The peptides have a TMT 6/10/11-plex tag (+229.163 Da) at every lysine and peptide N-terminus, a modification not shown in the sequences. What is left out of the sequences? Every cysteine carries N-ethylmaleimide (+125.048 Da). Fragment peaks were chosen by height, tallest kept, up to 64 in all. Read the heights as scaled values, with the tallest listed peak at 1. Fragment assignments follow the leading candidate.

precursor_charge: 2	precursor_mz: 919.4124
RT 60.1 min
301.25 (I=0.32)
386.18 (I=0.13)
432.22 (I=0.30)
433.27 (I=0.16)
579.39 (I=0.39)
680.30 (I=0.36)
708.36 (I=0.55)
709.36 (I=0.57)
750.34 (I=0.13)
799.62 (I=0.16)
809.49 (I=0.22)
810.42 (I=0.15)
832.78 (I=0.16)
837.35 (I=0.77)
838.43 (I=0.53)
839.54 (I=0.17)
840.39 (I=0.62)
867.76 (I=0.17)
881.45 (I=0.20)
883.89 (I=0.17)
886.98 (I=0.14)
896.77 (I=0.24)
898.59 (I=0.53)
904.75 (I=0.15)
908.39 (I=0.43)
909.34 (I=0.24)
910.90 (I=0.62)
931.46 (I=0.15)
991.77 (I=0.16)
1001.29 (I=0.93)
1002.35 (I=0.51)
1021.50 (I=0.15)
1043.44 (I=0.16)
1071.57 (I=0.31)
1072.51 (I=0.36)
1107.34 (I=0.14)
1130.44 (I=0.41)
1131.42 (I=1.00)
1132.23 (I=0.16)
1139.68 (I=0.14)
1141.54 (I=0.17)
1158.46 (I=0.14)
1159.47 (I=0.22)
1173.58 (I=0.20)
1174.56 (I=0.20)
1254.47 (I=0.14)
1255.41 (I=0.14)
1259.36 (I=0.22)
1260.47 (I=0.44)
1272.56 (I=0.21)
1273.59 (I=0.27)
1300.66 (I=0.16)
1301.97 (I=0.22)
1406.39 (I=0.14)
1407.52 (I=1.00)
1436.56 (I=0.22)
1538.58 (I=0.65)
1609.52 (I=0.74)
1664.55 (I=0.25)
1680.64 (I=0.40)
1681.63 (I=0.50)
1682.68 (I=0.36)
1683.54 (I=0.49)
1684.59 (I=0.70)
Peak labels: y4 at 680.30 | y7 at 1001.29 | y8 at 1130.44 | y9 at 1259.36 | b1 at 301.25 | b2 at 432.22 | b3 at 579.39 | b4 at 708.36 | b5 at 837.35 | b6 at 908.39 | b7 at 1071.57 | b8 at 1158.46 | b9 at 1272.56 | y2-NH3 at 386.18 | y5-NH3 at 750.34 | b9-H2O at 1254.47 | a5 at 809.49 | b5 iso1 at 838.43 | b6 iso1 at 909.34 | y7 iso1 at 1002.35 | b9-H2O iso1 at 1255.41
Peptide: AMFEEAYSNYCR, 99%
Modifications: only the fixed ones | Formula: C78[13C]4H117N18[15N]O25S2 | Theoretical neutral mass: 1836.8014 Da | Precursor error: +4.8 ppm | Matched intensity: 35% | Cleavages seen: 9 of 11 | Protein match: Atypical kinase COQ8A, mitochondrial (Coq8a, Q60936) | Protein positions: 628-639 | Species: Mus musculus | Residues the ladder does not order: Y10-R12

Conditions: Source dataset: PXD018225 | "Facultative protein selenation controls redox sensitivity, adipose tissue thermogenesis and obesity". In terms of species, the sample is from Mus musculus. enzyme=trypsin. The instrument was LTQ Orbitrap Velos, and the fragmentation method was CID. Fragments were measured at unit resolution, so match them within 0.5 m/z.